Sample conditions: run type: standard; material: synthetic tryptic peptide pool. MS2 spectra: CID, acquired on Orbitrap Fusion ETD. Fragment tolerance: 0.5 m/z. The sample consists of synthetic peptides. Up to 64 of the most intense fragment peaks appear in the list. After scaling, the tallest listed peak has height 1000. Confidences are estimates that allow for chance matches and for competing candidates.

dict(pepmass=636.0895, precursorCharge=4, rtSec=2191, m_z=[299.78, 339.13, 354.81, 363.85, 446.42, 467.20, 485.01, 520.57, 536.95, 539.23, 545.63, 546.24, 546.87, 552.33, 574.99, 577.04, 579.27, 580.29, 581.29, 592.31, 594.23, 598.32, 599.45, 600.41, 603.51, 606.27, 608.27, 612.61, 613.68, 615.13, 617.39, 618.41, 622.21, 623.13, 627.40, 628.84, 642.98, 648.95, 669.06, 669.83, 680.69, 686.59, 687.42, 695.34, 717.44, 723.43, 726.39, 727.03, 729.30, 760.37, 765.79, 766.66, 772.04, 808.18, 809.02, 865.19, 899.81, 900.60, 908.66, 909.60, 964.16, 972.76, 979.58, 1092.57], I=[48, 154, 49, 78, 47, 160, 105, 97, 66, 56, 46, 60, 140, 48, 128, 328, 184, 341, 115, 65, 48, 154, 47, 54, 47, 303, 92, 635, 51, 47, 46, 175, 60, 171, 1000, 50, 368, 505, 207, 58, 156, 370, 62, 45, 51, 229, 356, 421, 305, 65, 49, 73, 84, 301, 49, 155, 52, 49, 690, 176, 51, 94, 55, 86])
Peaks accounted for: 520.57 [y9++]; 612.61 [y11++ +AI]; 669.06 [y12++ +I]; 808.18 [y14++ +YD]; 865.19 [y15++ +N]; 606.27 [y16+++ +S]; 972.76 [y17++ +Q]; 648.95 [y17+++]; 729.30 [y19+++ +QI]; 772.04 [y20+++ +Q]; 598.32 [b5+]; 695.34 [b12++]; 339.13 [b3-H2O+]; 467.20 [b4-H2O+]; 580.29 [b5-H2O+]; 577.04 [y10++ or y15+++]; 686.59 [y18+++ or b12-H2O++]; 726.39 [y6+ or b6+]; 908.66 [y16++ or b16++]; 581.29 [b5-H2O+ isotope]; 599.45 [b5+ isotope]
Top candidate: EVQQIQSNYDIAIAELHVQKSK - 0.99
Chemical formula: C111H181N31O37
Calculated mass: 2540.3235 Da
Bonds covered: 10 of 21
Order not fixed by the main ion series: E1-V2, Q4-I5, Y9-D10, A14-K22